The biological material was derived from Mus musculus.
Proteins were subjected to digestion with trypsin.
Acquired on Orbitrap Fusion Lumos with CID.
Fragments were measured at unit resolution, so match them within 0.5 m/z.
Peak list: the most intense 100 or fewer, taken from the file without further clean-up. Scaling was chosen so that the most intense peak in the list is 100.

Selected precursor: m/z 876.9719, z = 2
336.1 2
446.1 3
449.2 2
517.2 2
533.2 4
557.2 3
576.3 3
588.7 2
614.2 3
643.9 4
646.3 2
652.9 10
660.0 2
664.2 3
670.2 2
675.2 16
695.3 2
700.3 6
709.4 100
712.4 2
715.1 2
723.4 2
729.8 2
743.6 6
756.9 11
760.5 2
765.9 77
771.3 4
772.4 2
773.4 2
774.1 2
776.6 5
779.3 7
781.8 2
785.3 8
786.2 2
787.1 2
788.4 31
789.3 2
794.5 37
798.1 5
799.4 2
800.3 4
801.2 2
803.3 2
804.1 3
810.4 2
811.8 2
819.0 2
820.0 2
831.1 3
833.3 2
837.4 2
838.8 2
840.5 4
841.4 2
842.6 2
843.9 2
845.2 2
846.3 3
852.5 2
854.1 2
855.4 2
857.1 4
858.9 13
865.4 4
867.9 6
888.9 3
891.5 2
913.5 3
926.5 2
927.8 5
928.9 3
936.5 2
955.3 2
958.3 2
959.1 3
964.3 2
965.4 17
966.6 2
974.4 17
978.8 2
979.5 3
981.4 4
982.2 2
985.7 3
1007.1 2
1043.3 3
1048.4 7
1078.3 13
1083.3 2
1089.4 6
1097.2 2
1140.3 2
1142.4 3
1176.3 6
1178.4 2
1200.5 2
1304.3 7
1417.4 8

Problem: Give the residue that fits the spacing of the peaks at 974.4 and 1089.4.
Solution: The gap amounts to 115.0; the matching residue is aspartate (D) at residue mass 115.0.

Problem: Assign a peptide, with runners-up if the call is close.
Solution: (tmt)-STGTVIWDSQLLGF, near certain, 99%

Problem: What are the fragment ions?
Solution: 788.4 [b6] | 974.4 [b7] | 965.4 [y8] | 675.2 [b5] | 1078.3 [y9] | 779.3 [y7] | 1089.4 [b8] | 576.3 [b4] | 664.2 [y6] | 789.3 [b6 iso1] | 336.1 [y3] | 449.2 [y4]